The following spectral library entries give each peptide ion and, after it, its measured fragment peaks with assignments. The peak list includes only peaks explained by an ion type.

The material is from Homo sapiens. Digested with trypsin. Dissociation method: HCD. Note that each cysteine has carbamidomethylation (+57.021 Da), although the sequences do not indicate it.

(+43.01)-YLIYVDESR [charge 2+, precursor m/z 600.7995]
(112.087 4%) [imm R-NH3]
(136.076 75%) [imm Y]
(158.093 7%) [y1-NH3]
(175.119 17%) [y1]
(179.082 100%) [a1]
(199.181 4%) [LI-CO internal]
(207.077 76%) [b1]
(227.175 2%) [LI internal]
(235.145 8%) [YV-CO internal]
(244.141 5%) [y2-H2O]
(245.124 10%) [y2-NH3]
(249.160 18%) [IY-CO internal]
(262.151 27%) [y2]
(263.139 4%) [YV internal]
(277.155 13%) [IY internal]
(320.161 37%) [b2]
(373.183 3%) [y3-H2O]
(378.165 7%) [YVD internal]
(391.194 25%) [y3]
(506.221 12%) [y4]
(605.290 19%) [y5]
(751.321 4%) [y6-NH3]
(768.354 64%) [y6]
(881.439 26%) [y7]
(994.529 6%) [y8]
Certainty: 99%

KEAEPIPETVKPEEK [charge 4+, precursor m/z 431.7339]
(129.102 35%) [y1-H2O]
(130.086 11%) [y1-NH3]
(147.113 16%) [y1]
(199.108 24%) [EP-CO internal]
(227.103 25%) [EP internal]
(258.144 21%) [b2]
(276.154 11%) [y2]
(328.149 13%) [PET internal]
(352.857 26%) [y9+++]
(415.733 9%) [y7++]
(440.212 11%) [b4-H2O]
(458.223 54%) [b4]
(502.250 38%) [y4]
(519.777 17%) [y9-H2O++]
(528.782 100%) [y9++]
(555.277 73%) [b5]
(630.344 15%) [y5]
(668.360 10%) [b6]
(830.457 25%) [y7]
(959.494 14%) [y8]
Certainty: 99%